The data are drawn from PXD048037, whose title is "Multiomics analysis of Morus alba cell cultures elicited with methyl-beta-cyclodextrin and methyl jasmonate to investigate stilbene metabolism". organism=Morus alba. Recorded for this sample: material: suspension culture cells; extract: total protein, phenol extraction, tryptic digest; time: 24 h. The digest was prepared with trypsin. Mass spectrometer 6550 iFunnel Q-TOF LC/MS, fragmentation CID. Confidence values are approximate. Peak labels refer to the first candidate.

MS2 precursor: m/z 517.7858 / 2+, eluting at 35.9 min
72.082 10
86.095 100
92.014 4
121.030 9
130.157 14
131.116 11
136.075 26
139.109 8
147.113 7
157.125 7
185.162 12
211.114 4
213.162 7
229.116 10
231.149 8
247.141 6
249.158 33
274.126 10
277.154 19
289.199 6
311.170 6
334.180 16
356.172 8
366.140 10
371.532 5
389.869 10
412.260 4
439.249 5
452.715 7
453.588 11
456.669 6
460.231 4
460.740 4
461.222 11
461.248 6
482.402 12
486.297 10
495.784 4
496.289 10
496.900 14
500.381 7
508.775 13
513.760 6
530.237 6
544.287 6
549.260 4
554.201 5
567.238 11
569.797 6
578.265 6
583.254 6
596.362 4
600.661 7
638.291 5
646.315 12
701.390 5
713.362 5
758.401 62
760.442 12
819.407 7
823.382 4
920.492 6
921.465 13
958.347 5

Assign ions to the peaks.
147.113: y1
486.297: y4
701.390: y6
758.401: y7
921.465: y8
277.154: b2
334.180: b3
549.260: b5
646.315: b6
452.715: y8-NH3^2
249.158: a2
508.775: precursor-H2O^2
86.095: immonium L/I
136.075: immonium Y

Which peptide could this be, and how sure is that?
1) LYGTNPLEK 90%

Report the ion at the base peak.
m/z 86.095 is due to immonium L/I, that is, the immonium ion of leucine or isoleucine.

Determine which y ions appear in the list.
y1, y4, y6, y7 and y8.

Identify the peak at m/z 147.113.
Peak m/z 147.113 -> y1: the last residue (K), charge 1+.

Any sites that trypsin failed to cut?
Count: 0.